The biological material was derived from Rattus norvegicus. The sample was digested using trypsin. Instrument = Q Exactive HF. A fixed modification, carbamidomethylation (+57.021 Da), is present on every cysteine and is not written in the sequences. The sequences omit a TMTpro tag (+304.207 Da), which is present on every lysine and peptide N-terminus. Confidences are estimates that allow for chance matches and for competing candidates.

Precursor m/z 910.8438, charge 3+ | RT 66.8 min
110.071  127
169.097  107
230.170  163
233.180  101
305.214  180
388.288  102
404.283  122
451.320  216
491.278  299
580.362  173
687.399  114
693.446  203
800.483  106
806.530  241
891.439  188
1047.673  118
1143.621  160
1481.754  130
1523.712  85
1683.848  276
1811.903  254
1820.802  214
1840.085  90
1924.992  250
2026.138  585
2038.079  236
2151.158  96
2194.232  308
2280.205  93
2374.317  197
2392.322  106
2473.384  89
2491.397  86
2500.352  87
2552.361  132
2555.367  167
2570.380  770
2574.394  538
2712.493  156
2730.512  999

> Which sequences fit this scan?
VENEDMNKDQILLEK
Est. probability: 99%

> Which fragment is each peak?
451.32 (y1) | 580.36 (y2) | 693.45 (y3) | 806.53 (y4) | 1047.67 (y6) | 1840.09 (y10) | 404.28 (b1) | 891.44 (b5) | 1683.85 (b9) | 1811.90 (b10) | 1924.99 (b11) | 2038.08 (b12) | 2151.16 (b13) | 2280.21 (b14) | 2730.51 (precursor) | 305.21 (tag ion)

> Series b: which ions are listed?
b1, b5, b9, b10, b11, b12, b13 and b14.

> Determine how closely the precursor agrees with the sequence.
The calculated value is m/z 910.8436, and the resulting error is +0.2 ppm.